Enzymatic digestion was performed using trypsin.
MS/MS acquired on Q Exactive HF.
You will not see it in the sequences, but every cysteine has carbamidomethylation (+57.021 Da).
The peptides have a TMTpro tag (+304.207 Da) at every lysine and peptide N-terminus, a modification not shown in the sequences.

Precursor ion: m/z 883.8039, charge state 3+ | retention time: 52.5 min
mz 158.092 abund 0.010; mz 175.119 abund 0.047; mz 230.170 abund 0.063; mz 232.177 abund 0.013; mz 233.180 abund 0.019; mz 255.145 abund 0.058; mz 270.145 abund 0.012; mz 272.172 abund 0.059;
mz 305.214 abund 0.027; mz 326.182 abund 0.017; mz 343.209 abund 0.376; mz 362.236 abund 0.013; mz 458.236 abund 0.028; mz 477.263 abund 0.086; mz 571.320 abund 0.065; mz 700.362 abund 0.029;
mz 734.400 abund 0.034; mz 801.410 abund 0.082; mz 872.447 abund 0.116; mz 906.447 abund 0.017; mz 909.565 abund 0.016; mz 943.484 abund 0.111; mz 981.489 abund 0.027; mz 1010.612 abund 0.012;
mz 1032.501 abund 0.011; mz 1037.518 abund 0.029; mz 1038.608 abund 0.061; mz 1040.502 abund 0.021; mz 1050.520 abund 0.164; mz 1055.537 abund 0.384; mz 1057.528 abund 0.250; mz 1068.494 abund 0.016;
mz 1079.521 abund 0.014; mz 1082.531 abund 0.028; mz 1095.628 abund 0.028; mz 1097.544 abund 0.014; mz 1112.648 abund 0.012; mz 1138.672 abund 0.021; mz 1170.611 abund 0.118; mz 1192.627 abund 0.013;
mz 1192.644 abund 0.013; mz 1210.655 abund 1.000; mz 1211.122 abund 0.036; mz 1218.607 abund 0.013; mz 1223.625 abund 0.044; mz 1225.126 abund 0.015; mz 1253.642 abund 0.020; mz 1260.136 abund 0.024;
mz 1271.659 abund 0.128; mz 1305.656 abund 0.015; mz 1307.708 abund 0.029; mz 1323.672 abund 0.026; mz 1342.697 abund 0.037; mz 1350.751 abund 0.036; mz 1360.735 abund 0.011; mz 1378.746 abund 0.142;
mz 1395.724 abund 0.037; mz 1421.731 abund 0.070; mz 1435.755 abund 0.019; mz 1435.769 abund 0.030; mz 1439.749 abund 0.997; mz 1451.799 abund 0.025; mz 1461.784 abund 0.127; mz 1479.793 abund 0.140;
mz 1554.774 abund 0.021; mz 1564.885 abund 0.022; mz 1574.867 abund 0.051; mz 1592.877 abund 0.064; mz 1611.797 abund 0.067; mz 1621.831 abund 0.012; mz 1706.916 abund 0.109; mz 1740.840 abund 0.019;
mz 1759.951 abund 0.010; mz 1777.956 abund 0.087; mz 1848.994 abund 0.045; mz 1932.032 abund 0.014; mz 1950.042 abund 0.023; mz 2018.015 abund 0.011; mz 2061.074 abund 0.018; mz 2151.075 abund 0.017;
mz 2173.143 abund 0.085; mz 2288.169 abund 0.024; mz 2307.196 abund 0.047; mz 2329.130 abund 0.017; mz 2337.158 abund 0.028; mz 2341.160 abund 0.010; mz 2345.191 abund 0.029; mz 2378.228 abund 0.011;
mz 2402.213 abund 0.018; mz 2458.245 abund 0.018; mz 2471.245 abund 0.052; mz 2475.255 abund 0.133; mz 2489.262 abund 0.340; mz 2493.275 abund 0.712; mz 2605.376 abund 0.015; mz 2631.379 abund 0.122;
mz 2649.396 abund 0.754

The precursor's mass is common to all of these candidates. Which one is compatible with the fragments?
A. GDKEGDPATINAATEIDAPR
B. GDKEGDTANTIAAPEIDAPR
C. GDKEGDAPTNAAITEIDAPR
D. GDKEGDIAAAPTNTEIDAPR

A, i.e. GDKEGDPATINAATEIDAPR.

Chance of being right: 0.99
Annotated peaks: 175.119 = y1 +R; 272.172 = y2 +P; 343.209 = y3 +A; 458.236 = y4 +D; 571.320 = y5 +I; 700.362 = y6 +E; 801.410 = y7 +T; 872.447 = y8 +A; 943.484 = y9 +A; 1057.528 = y10 +N; 1170.611 = y11 +I; 1271.659 = y12 +T; 1342.697 = y13 +A; 1439.749 = y14 +P; 1554.774 = y15 +D; 1611.797 = y16 +G; 1740.840 = y17 +E; 2173.143 = y18 +K; 2288.169 = y19 +D; 362.236 = b1 +G; 477.263 = b2 +D; 909.565 = b3 +K; 1038.608 = b4 +E; 1095.628 = b5 +G; 1210.655 = b6 +D; 1307.708 = b7 +P; 1378.746 = b8 +A; 1479.793 = b9 +T; 1592.877 = b10 +I; 1706.916 = b11 +N; 1777.956 = b12 +A; 1848.994 = b13 +A; 1950.042 = b14 +T; 2307.196 = b17 +EID; 2378.228 = b18 +A; 158.092 = y1-NH3; 255.145 = y2-NH3; 326.182 = y3-NH3; 1040.502 = y10-NH3; 1253.642 = y12-H2O; 1421.731 = y14-H2O; 1192.644 = b6-H2O; 1360.735 = b8-H2O; 1461.784 = b9-H2O; 1574.867 = b10-H2O; 1759.951 = b12-H2O; 1932.032 = b14-H2O; 2061.074 = b15-H2O; 2458.245 = b19-NH3; 1010.612 = a4; 1350.751 = a8; 1451.799 = a9; 1564.885 = a10; 2649.396 = precursor; 270.145 = PAT internal; 734.400 = DKEG internal; 305.214 = whole tag